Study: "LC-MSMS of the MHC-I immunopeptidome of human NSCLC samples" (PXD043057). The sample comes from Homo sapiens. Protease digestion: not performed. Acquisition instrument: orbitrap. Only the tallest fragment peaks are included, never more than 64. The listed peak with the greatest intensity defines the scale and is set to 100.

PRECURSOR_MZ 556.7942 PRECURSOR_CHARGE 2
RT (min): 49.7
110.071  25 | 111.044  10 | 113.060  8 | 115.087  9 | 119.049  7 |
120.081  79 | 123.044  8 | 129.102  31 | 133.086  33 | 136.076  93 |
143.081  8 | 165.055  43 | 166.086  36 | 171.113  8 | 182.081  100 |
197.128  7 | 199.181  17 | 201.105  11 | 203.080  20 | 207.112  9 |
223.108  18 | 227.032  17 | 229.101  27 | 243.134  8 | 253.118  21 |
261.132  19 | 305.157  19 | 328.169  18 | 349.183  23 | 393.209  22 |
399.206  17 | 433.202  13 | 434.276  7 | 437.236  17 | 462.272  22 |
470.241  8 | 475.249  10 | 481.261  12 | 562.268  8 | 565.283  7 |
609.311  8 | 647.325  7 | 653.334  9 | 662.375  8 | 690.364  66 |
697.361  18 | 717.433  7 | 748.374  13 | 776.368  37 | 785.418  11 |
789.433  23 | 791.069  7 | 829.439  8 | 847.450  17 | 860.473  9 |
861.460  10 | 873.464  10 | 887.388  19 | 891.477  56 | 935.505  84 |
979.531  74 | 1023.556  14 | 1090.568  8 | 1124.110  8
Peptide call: KVAYPMVAAY, almost certain
Modified residues: none
Elemental formula: C53H81N11O13S
Theoretical neutral mass: 1111.5736 Da
Mass error: +0.2 ppm
Bond coverage: 5 of 9
Observed mass: 1111.574 Da
Stretches of unproven order: K1-Y4, P5-M6
Ion assignments:
110.071  25 (?) | 111.044  10 (?) | 113.060  8 (?) | 115.087  9 (?) | 119.049  7 (?) |
120.081  79 (?) | 123.044  8 (?) | 129.102  31 (?) | 133.086  33 (?) | 136.076  93 (Y immonium) |
143.081  8 (?) | 165.055  43 (?) | 166.086  36 (?) | 171.113  8 (?) | 182.081  100 (y1) |
197.128  7 (?) | 199.181  17 (?) | 201.105  11 (?) | 203.080  20 (?) | 207.112  9 (?) |
223.108  18 (?) | 227.032  17 (?) | 229.101  27 (?) | 243.134  8 (?) | 253.118  21 (y2) |
261.132  19 (?) | 305.157  19 (?) | 328.169  18 (int(PMV)) | 349.183  23 (?) | 393.209  22 (?) |
399.206  17 (int(PMVA)) | 433.202  13 (?) | 434.276  7 (a4) | 437.236  17 (?) | 462.272  22 (b4) |
470.241  8 (int(PMVAA)) | 475.249  10 (?) | 481.261  12 (?) | 562.268  8 (?) | 565.283  7 (?) |
609.311  8 (?) | 647.325  7 (?) | 653.334  9 (?) | 662.375  8 (?) | 690.364  66 (b6) |
697.361  18 (?) | 717.433  7 (?) | 748.374  13 (?) | 776.368  37 (?) | 785.418  11 (?) |
789.433  23 (b7) | 791.069  7 (?) | 829.439  8 (?) | 847.450  17 (?) | 860.473  9 (b8) |
861.460  10 (?) | 873.464  10 (?) | 887.388  19 (?) | 891.477  56 (?) | 935.505  84 (?) |
979.531  74 (?) | 1023.556  14 (?) | 1090.568  8 (?) | 1124.110  8 (?)